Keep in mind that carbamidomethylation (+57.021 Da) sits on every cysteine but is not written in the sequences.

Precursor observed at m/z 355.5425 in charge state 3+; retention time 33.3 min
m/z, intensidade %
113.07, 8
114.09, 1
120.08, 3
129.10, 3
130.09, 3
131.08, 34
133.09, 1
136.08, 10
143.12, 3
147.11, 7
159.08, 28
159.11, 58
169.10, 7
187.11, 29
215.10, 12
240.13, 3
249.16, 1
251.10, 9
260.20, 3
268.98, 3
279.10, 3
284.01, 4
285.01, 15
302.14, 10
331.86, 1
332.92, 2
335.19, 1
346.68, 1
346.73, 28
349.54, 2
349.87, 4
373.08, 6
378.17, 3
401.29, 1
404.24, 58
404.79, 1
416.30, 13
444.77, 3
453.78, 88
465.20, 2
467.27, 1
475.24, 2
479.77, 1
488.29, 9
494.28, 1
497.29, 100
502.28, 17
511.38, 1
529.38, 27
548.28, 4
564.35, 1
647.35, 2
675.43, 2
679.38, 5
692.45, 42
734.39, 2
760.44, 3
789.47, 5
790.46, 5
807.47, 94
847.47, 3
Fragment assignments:
ion	m/z
y1-H2O	114.09
a2	131.08
immonium Y	136.08
b2	159.08
int SV-CO	159.11
int SV-H2O	169.10
int SV	187.11
int VD	215.10
b3-H2O	240.13
int DY-CO	251.10
y2	260.20
int DY	279.10
int SVD	302.14
y8+++	331.86
y5++	346.73
precursor-H2O+++	349.54
int VDY	378.17
y6++	404.24
y3	416.30
y7-H2O++	444.77
y7++	453.78
int SVDY	465.20
y8-H2O++	488.29
y8++	497.29
y4-H2O	511.38
y4	529.38
int DYIR	548.28
y5	692.45
y6-H2O	789.47
y6	807.47
Peptide matches:
* ASVDYIRKL	0.99
Calculated monoisotopic mass: 1063.6026 Da
Precursor mass error: +2.9 ppm
Explained intensity: 86%
Order not shown by the fragments: K8-L9

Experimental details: The origin of the sample is Homo sapiens. Fragmentation used: HCD.